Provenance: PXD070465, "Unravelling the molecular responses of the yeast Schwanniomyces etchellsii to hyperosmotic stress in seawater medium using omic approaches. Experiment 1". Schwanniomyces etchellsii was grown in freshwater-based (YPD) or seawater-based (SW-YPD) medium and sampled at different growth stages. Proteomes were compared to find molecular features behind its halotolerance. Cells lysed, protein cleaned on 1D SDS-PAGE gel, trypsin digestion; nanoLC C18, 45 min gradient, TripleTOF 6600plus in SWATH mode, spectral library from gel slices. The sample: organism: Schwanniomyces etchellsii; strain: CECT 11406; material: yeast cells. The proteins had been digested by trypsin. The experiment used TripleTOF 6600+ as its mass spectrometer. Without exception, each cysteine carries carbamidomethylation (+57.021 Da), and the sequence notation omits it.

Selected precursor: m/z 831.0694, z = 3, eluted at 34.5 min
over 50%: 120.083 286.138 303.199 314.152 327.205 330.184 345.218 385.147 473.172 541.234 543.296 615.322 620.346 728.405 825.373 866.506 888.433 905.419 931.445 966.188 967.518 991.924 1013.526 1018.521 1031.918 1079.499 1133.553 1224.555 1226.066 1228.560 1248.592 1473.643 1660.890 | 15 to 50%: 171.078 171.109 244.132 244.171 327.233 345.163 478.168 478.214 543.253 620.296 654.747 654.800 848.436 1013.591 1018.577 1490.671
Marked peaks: 303.20 y3+, 1018.52 y9+, 1133.55 y10+, 1490.67 y13+, 330.18 b3+, 615.32 b6+, 728.41 b7+, 888.43 b8+, 1473.64 b13+, 286.14 int. VDA
Call: MVVDAVLCLDQNDLDENMIGVK (0.90)
Modified residues: only the fixed ones | Formula: C104H175N27O37S3 | Theoretical neutral mass: 2490.1804 Da | Mass error: +2.4 ppm | Explained intensity: 26% | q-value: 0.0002 | Neutral mass: 2490.186 Da | Order taken from the database: M1-V3, D4-V6, D10-N12, L14-I19, G20-K22